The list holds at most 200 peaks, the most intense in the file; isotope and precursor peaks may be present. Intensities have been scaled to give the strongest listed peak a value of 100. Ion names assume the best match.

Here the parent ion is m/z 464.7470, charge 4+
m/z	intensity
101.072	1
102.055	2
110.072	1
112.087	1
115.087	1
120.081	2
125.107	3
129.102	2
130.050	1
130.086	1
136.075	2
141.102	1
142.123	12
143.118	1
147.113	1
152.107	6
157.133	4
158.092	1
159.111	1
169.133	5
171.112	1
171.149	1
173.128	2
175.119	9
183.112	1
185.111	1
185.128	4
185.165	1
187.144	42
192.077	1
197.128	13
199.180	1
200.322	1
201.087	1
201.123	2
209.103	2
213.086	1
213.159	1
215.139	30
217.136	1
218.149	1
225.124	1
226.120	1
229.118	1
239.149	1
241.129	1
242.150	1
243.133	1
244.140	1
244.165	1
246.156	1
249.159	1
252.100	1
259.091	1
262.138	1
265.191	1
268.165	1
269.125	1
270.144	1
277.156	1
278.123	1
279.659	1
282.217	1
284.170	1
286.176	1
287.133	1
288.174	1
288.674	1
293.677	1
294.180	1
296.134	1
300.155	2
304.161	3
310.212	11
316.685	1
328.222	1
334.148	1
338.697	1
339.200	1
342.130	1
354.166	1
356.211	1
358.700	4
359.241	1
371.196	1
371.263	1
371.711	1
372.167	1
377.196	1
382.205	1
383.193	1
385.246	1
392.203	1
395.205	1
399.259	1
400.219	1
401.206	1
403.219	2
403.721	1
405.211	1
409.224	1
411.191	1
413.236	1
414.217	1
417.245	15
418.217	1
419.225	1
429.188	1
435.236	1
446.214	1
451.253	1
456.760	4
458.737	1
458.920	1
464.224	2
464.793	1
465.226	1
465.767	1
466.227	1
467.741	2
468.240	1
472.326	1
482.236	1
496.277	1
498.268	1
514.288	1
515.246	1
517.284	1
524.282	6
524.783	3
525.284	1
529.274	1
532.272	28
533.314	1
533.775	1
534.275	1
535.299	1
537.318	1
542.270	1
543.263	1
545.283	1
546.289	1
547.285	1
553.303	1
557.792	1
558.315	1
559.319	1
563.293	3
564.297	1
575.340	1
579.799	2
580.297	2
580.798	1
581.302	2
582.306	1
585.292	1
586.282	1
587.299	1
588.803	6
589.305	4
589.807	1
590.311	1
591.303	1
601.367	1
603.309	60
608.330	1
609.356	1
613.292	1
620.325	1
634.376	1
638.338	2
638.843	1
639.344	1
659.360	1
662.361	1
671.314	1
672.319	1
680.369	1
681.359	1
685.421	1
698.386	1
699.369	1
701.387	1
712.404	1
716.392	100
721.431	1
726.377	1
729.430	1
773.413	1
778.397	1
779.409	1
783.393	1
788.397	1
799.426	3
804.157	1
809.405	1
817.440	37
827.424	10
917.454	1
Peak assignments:
175.119  y1+ +R
575.340  y4+ +PFR
288.174  y4++
338.697  y5++ +T
403.219  y6++ +E
467.741  y7++ +E
524.282  y8++ +L
588.803  y9++ +E
638.338  y10++ +V
458.920  y11+++ +V
209.103  b2+ +AH
296.134  b3+ +S
395.205  b4+ +V
482.236  b5+ +S
581.302  b6+ +V
680.369  b7+ +V
405.211  b8++ +E
158.092  y1-NH3+
558.315  y4-NH3+
279.659  y4-NH3++
659.360  y5-NH3+
788.397  y6-NH3+
917.454  y7-NH3+
458.737  y7-H2O++
579.799  y9-H2O++
278.123  b3-H2O+
377.196  b4-H2O+
563.293  b6-H2O+
662.361  b7-H2O+
102.055  Imm-E
110.072  Imm-H
112.087  Imm-R-NH3
120.081  Imm-F
288.674  y4++ iso1
339.200  y5++ iso1
403.721  y6++ iso1
468.240  y7++ iso1
524.783  y8++ iso1
525.284  y8++ iso2
559.319  y4-NH3+ iso1
564.297  b6-H2O+ iso1
580.297  y9-H2O++ iso1
580.798  y9-H2O++ iso2
582.306  b6+ iso1
589.305  y9++ iso1
589.807  y9++ iso2
590.311  y9++ iso3
638.843  y10++ iso1
639.344  y10++ iso2
Candidate peptides:
  AHSVSVVELEETPFRR: fairly high, 90%
Modifications: none | Calculated mass: 1854.9588 Da | Precursor error: +0.0 ppm | Intensity explained: 13% | Protein match: Apoptosis-inducing factor 3 (Aifm3, Q3TY86) | Position in protein: 355-370 | Protein's organism: Mus musculus | Neutral mass: 1854.959 Da | Residues the ladder does not order: A1-H2, P13-R15

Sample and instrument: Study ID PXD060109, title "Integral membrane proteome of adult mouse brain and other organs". Organism(s): Mus musculus. Sample conditions: genotype: wild type; material: forebrain; extract: integral membrane fraction (carbonate-extracted); time: adult. Cleaved with trypsin.